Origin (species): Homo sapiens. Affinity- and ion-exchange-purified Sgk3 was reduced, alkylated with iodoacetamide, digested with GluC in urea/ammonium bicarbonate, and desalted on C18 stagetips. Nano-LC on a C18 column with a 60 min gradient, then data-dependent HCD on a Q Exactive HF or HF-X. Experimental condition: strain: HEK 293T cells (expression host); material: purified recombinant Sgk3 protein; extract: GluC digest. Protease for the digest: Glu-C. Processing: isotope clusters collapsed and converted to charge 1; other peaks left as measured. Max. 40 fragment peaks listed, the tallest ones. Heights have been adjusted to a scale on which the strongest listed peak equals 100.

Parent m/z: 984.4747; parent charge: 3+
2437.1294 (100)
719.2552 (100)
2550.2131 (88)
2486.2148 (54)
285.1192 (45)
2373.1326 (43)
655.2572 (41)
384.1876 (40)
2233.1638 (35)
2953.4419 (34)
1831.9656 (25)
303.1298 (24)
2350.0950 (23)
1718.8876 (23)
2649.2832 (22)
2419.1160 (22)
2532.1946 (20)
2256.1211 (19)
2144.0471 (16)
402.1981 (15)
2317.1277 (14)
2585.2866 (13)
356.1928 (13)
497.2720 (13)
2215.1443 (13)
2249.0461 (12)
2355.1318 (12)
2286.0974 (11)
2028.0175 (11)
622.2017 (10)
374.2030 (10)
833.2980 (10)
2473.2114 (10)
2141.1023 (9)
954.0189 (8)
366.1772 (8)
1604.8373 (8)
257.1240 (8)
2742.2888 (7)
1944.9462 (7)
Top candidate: SGGTVLSTNW(+3.99)SDVGKRKVEINPPDDM(+15.99)E
Posterior probability: 30%
Could also be: none of these (prob. 70%)
Measured neutral mass: 2950.402 Da
Ion assignments:
285.1192  b4-H2O
303.1298  b4
374.2030  a5
384.1876  b5-H2O
402.1981  b5
497.2720  b6-H2O
622.2017  y5
655.2572  y6-CH4SO
719.2552  y6
833.2980  y7
1944.9462  y17
2215.1443  b21-H2O
2233.1638  b21
2249.0461  y19
2286.0974  y20-CH4SO
2350.0950  y20
2373.1326  y21-CH4SO
2419.1160  y21-H2O
2437.1294  y21
2486.2148  y22-CH4SO
2532.1946  y22-H2O
2550.2131  y22
2585.2866  y23-CH4SO
2649.2832  y23